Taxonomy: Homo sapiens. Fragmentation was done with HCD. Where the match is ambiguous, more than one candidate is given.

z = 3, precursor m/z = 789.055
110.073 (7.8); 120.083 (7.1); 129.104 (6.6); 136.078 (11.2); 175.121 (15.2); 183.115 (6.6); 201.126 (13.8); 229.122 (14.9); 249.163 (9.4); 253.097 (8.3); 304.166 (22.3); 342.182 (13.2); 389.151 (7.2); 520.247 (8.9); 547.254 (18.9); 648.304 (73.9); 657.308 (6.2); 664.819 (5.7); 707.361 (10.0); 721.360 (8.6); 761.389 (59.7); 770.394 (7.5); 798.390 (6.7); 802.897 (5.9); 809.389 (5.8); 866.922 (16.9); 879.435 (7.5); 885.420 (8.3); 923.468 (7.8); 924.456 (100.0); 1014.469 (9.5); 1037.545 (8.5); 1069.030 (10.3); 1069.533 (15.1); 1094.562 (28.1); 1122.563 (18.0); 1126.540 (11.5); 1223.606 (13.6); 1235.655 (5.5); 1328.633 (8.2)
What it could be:
1. IDGSFLHDEKEGIYITNEER, very strong
Molecular formula: C103H157N27O37
Calculated mass: 2364.1234 Da
Intensity explained: 85%
Bonds covered: 16 of 19
Order taken from the database: G3-F5, N17-E18
Fragment matches: immonium H at 110.073; immonium F at 120.083; immonium Y at 136.078; y1 at 175.121; a2 at 201.126; b2 at 229.122; HD internal at 253.097; y2 at 304.166; b5 at 520.247; y4 at 547.254; y5 at 648.304; b12²⁺ at 664.819; b13²⁺ at 721.360; y6 at 761.389; b7 at 770.394; y13²⁺ at 798.390; b14²⁺ at 802.897; y14²⁺ at 866.922; b8 at 885.420; y15²⁺ at 923.468; y7 at 924.456; b9 at 1014.469; y8 at 1037.545; y18²⁺ at 1069.030; y18²⁺ isotope at 1069.533; y9 at 1094.562; y19²⁺ at 1126.540; y10 at 1223.606; b12 at 1328.633